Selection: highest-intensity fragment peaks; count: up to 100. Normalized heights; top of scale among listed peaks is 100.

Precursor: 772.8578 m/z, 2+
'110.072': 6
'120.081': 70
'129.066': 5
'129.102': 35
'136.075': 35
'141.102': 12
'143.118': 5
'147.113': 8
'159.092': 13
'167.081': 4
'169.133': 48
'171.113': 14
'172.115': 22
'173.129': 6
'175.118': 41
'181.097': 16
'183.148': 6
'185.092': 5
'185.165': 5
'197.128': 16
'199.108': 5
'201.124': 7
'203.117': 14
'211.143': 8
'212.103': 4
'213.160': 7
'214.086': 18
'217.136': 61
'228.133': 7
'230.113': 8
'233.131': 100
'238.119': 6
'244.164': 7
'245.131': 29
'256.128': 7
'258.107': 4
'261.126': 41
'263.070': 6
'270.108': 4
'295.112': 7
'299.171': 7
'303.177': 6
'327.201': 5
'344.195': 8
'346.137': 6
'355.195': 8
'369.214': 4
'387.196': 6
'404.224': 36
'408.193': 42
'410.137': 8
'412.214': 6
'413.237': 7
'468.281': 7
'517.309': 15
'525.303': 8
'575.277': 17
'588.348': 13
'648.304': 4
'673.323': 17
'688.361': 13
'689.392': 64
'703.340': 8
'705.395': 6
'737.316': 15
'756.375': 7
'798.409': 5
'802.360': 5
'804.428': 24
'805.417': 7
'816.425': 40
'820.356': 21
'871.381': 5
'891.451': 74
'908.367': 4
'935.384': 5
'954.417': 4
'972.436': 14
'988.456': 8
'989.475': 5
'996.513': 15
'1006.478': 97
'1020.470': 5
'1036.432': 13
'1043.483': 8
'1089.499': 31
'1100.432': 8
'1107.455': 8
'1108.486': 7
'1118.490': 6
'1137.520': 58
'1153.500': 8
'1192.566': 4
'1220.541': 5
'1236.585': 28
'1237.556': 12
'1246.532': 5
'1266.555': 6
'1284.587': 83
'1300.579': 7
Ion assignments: 120.08 immonium F | 175.12 y1 | 197.13 b2-CH4SO | 212.10 internal TQ-H2O | 230.11 internal TQ | 233.13 a2 | 261.13 b2 | 303.18 y2 | 344.20 b3-CH4SO | 387.20 y3-NH3 | 404.22 y3 | 408.19 b3 | 517.31 y4 | 588.35 y5 | 689.39 y6 | 891.45 y8 | 1006.48 y9 | 1137.52 y10 | 1284.59 y11
Top hit: M(ox)IFMDSDTAITQR (secure)
Modified residues: oxidation on M1
Formula: C64H105N17O23S2
Precursor error: -0.0 ppm
Explained intensity: 46%
Bonds covered: 10 of 12
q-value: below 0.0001
Taxon: Mytilus edulis
Residues the ladder does not order: M1-I2, S6-D7

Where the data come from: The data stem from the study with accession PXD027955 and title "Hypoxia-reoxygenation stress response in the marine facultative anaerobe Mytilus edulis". Sampled organism(s): Mytilus edulis. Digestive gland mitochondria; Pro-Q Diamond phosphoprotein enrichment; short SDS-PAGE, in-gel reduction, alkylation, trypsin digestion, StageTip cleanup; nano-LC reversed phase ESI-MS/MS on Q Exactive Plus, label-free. Sample conditions: material: digestive gland mitochondria; extract: phosphoprotein enrichment; treatment: hypoxia-reoxygenation (10 min anoxia, 15 min reoxygenation). Digestion enzyme: trypsin.